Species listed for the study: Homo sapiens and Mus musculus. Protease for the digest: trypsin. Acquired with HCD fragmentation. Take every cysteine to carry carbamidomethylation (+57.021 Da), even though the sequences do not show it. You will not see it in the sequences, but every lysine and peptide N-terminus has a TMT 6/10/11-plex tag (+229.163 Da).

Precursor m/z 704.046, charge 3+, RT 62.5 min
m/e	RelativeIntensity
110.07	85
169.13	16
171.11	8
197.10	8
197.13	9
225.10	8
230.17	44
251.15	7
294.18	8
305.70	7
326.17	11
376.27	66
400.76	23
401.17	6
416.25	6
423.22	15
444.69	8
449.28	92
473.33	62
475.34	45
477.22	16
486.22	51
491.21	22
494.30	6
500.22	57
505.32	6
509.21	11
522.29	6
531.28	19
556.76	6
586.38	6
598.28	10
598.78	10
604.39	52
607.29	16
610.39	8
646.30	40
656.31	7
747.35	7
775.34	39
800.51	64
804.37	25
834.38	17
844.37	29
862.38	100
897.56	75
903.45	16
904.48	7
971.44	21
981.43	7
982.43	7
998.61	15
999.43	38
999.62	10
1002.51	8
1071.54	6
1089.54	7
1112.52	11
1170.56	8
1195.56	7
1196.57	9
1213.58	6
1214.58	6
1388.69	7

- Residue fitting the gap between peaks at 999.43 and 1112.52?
  The gap is 113.09, which matches leucine or isoleucine (L/I), residue mass 113.08.

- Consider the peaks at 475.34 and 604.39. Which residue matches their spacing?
  The gap is 129.05, which matches glutamate (E), residue mass 129.04.

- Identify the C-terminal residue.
  Lysine, K.

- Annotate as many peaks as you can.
  y1 +K at 376.27; y2 +V at 475.34; y3 +E at 604.39; y5 +PV at 800.51; y5++ at 400.76; y6 +P at 897.56; y6++ at 449.28; y7 +T at 998.61; b1 +W at 416.25; b2 +D at 531.28; b3 +D at 646.30; b4 +E at 775.34; b5 +S at 862.38; b6 +H at 999.43; b6++ at 500.22; b7 +I at 1112.52; b7++ at 556.76; b8++ +T at 607.29; y3-H2O at 586.38; y3-NH3++ at 294.18; b5-H2O at 844.37; b6-H2O at 981.43; b6-H2O++ at 491.21; b8-H2O at 1195.56; b8-H2O++ at 598.28; a4 at 747.35; a5 at 834.38; a6 at 971.44; PV-CO internal at 169.13; SH-CO internal at 197.10; PV internal at 197.13; SH internal at 225.10; HI internal at 251.15; PVE internal at 326.17; PPVE internal at 423.22; PPVEV internal at 522.29; imm H at 110.07; whole tag at 230.17; b8-H2O++ isotope at 598.78; b6-H2O isotope at 982.43; b8-H2O isotope at 1196.57

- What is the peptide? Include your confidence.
  #1 WDDESHITPPVEVK (99%)